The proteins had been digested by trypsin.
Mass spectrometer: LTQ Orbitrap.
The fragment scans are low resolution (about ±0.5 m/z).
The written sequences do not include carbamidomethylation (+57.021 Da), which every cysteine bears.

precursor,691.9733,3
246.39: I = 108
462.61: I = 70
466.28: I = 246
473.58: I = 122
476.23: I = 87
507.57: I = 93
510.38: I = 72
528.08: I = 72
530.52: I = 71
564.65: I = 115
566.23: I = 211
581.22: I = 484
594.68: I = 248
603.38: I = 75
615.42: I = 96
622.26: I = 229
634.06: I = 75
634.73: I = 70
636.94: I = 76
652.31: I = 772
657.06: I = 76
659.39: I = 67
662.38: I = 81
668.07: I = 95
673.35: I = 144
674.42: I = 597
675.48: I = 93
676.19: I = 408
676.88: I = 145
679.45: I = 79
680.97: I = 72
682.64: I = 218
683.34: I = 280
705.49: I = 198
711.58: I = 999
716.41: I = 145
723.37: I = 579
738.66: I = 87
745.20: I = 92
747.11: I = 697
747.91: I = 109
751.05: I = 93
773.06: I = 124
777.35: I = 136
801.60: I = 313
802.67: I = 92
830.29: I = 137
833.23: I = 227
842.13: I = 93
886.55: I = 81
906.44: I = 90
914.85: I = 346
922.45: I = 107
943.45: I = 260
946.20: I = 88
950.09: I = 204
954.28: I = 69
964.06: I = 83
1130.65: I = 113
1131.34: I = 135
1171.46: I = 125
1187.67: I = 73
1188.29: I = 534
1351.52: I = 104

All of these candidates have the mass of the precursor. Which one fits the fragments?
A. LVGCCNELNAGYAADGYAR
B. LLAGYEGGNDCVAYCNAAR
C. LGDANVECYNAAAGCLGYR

LVGCCNELNAGYAADGYAR, option A.

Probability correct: 0.99
Fragment annotation: 466.28 [y4], 564.65 [y11(2+)], 566.23 [b10(2+)], 581.22 [y5], 594.68 [b11(2+)], 652.31 [y6], 676.19 [b12(2+)], 711.58 [b13(2+)], 723.37 [y7], 747.11 [b14(2+)], 833.23 [b7 or b16(2+)], 886.55 [y8], 914.85 [b17(2+)], 922.45 [y17-18(2+)], 943.45 [y9], 1171.46 [b11-17], 1351.52 [b12]